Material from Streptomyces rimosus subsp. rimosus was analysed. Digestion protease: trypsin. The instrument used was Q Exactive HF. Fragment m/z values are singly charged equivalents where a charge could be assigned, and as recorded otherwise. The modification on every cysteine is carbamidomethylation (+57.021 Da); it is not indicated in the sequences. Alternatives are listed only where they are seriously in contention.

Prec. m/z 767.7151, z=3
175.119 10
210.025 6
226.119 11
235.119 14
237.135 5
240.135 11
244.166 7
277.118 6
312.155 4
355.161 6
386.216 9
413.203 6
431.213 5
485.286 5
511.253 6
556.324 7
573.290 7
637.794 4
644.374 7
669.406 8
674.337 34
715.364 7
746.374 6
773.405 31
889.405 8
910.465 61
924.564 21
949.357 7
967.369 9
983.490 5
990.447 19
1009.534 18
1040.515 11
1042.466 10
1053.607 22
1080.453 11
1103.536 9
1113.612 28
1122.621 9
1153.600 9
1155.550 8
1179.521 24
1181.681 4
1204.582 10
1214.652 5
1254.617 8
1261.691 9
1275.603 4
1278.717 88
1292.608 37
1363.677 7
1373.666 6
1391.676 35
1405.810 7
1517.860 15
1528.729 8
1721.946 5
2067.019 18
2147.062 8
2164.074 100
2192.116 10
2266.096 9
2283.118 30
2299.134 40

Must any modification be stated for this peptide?
No modifications to list.

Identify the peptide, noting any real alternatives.
HPCADRDDLVLVHVTHFNR, 0.99

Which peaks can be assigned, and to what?
175.119 -> y1, 235.119 -> b2, 237.135 -> internal-VH, 573.290 -> y4, 674.337 -> y5, 773.405 -> y6, 910.465 -> y7, 949.357 -> b8-H2O, 967.369 -> b8, 1009.534 -> y8, 1080.453 -> b9, 1122.621 -> y9, 1179.521 -> b10, 1292.608 -> b11, 1363.677 -> a12, 1373.666 -> b12-H2O, 1391.676 -> b12, 1528.729 -> b13, 2067.019 -> y17, 2147.062 -> y18-NH3, 2164.074 -> y18

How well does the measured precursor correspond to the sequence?
Calculation gives m/z 767.7150, hence an error of +0.1 ppm.

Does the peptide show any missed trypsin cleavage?
missed=1; after R6.